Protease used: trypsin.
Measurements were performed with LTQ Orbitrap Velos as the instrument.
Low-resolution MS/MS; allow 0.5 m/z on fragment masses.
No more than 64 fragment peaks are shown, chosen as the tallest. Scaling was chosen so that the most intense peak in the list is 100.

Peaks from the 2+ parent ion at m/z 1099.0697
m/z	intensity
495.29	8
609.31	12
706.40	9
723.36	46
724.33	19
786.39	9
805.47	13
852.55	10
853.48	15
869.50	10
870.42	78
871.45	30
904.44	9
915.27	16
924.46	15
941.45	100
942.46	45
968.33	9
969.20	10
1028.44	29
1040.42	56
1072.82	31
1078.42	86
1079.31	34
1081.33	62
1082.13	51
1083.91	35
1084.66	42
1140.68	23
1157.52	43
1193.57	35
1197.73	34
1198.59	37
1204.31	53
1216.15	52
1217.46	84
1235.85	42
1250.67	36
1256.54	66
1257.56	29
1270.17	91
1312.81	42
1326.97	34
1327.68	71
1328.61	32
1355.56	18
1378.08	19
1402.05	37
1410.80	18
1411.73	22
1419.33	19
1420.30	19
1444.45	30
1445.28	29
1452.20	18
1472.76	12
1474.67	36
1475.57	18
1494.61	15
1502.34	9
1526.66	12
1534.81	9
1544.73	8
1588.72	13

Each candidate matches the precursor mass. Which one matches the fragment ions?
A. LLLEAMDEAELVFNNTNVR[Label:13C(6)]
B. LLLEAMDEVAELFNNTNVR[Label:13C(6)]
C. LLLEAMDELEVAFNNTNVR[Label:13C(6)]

C, which is LLLEAMDELEVAFNNTNVR[Label:13C(6)]. The matched b and y ions number 14 for A, 12 for B and 17 for C.

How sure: 99%
Fragment assignments: y4 495.29, y5 609.31, y12++ or y6-NH3 706.40, y6 723.36, y6 iso1 724.33, b7 786.39, y7-NH3 853.48, y7 870.42, y7 iso1 871.45, b8 915.27, y8-NH3 924.46, y8 941.45, y8 iso1 942.46, b9 1028.44, y9 1040.42, b10 1157.52, b11 1256.54, b11 iso1 1257.56, b12 1327.68, b12 iso1 1328.61, y12 1411.73, b13 1474.67, b13 iso1 1475.57, y13 1526.66, b14 1588.72